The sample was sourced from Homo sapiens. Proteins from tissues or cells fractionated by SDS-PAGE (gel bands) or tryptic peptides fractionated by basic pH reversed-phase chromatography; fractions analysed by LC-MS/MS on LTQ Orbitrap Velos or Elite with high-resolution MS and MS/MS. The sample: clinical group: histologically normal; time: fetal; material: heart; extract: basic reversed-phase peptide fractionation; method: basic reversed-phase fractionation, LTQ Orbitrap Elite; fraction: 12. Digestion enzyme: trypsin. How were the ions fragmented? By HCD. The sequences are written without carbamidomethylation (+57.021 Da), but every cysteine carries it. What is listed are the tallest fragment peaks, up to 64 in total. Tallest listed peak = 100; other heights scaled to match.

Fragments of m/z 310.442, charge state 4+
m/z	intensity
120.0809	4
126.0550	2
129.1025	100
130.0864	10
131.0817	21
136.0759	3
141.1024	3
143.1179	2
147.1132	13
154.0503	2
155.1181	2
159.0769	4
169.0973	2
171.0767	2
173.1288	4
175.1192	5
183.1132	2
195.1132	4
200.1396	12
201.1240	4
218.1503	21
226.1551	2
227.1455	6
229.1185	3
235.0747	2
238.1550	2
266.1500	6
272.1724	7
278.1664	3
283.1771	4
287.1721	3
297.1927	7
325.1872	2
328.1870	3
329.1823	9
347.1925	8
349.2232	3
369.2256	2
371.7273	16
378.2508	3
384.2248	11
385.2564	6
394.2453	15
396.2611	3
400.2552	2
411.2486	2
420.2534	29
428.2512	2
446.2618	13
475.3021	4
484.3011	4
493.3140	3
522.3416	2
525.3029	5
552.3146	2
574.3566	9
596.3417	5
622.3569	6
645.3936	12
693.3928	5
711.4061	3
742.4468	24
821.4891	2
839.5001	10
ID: LSAKPPAKVEAK
Est. probability: 99%
Could also be: -
Mods: none
Molecular formula: C56H99N15O16
Theoretical neutral mass: 1237.7394 Da
Backbone bonds with an ion: 10 of 11
Measured neutral mass: 1237.739 Da
Annotated peaks:
120.0809	4	?
126.0550	2	?
129.1025	100	y1-H2O
130.0864	10	y1-NH3
131.0817	21	int. SA-CO
136.0759	3	?
141.1024	3	int. PA-CO
143.1179	2	?
147.1132	13	y1
154.0503	2	?
155.1181	2	?
159.0769	4	int. SA
169.0973	2	int. PA
171.0767	2	?
173.1288	4	a2
175.1192	5	?
183.1132	2	b2-H2O
195.1132	4	int. PP
200.1396	12	y2-H2O
201.1240	4	b2
218.1503	21	y2
226.1551	2	int. KP
227.1455	6	?
229.1185	3	int. VE
235.0747	2	?
238.1550	2	?
266.1500	6	int. PPA
272.1724	7	?
278.1664	3	?
283.1771	4	?
287.1721	3	int. SAK
297.1927	7	int. AKP
325.1872	2	?
328.1870	3	?
329.1823	9	y3-H2O
347.1925	8	y3
349.2232	3	?
369.2256	2	?
371.7273	16	y7^2+
378.2508	3	?
384.2248	11	int. SAKP
385.2564	6	?
394.2453	15	int. AKPP
396.2611	3	int. PAKV
400.2552	2	b4
411.2486	2	y8-H2O^2+
420.2534	29	y8^2+
428.2512	2	y4-H2O
446.2618	13	y4
475.3021	4	?
484.3011	4	y9^2+
493.3140	3	int. PPAKV
522.3416	2	?
525.3029	5	int. PAKVE
552.3146	2	?
574.3566	9	y5
596.3417	5	int. PAKVEA
622.3569	6	int. PPAKVE
645.3936	12	y6
693.3928	5	?
711.4061	3	?
742.4468	24	y7
821.4891	2	y8-H2O
839.5001	10	y8